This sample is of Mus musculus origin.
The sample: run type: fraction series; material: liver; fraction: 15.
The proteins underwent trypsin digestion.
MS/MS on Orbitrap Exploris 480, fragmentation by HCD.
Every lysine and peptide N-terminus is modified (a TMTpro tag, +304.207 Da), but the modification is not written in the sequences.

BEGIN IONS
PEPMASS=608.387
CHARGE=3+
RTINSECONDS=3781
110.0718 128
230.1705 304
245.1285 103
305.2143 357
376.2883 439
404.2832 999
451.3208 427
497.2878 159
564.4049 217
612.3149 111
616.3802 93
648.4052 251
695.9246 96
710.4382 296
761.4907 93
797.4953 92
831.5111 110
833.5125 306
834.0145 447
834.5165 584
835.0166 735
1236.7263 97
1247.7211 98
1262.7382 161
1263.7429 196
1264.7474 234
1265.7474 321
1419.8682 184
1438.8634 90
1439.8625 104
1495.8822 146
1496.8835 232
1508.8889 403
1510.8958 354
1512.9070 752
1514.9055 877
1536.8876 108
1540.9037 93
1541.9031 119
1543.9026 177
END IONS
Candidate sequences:
1. VPFIRDNLLK (99%)
Molecular formula: C73[13C]14H145N17[15N]4O20
Calculated monoisotopic mass: 1822.1326 Da
Bond coverage: 5 of 9
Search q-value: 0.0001
Protein: Ubiquinone biosynthesis O-methyltransferase, mitochondrial (Coq3, Q8BMS4)
Taxon: Mus musculus
Order not fixed by the main ion series: P2-F3, R5-L8
Fragment ions: 451.3208: y1, 564.4049: y2, 1419.8682: y9, 710.4382: y9++, 404.2832: b1, 648.4052: b3, 761.4907: b4, 376.2883: a1, 305.2143: tag ion